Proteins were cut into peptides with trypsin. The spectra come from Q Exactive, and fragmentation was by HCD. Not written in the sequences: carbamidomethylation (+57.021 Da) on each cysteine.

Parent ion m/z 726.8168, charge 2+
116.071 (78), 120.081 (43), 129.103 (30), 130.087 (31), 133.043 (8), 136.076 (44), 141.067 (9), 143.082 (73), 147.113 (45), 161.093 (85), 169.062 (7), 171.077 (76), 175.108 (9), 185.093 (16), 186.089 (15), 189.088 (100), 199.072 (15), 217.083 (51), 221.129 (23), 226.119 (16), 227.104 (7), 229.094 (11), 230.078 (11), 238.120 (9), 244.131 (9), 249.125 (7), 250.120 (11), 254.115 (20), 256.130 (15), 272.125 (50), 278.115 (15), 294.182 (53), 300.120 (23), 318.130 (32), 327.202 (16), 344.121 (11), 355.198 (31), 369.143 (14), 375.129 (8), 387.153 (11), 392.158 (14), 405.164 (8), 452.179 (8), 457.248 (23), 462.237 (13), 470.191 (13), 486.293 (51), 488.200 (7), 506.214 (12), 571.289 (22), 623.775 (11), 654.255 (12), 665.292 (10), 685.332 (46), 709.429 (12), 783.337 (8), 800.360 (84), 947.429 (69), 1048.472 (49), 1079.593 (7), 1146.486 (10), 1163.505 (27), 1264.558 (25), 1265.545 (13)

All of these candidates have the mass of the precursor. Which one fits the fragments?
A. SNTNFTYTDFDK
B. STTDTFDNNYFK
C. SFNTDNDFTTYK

B - STTDTFDNNYFK. For the b and y ions, the match counts are 2 for A, 13 for B and 1 for C.

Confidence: 0.99
Interpreted peaks:
147.113,y1 +K
294.182,y2 +F
457.248,y3 +Y
571.289,y4 +N
685.332,y5 +N
800.360,y6 +D
947.429,y7 +F
1048.472,y8 +T
1163.505,y9 +D
1264.558,y10 +T
189.088,b2 +ST
405.164,b4 +TD
506.214,b5 +T
129.103,y1-H2O
130.087,y1-NH3
783.337,y6-NH3
1146.486,y9-NH3
623.775,y10-H2O^2+
171.077,b2-H2O
272.125,b3-H2O
387.153,b4-H2O
488.200,b5-H2O
161.093,a2
199.072,int(TD-H2O)
217.083,int(TD)
221.129,int(TF-CO)
229.094,int(NN)
230.078,int(DN)
249.125,int(TF)
250.120,int(NY-CO)
278.115,int(NY)
300.120,int(TTD-H2O)
318.130,int(TTD)
344.121,int(DNN)
392.158,int(NNY)
120.081,immonium F
136.076,immonium Y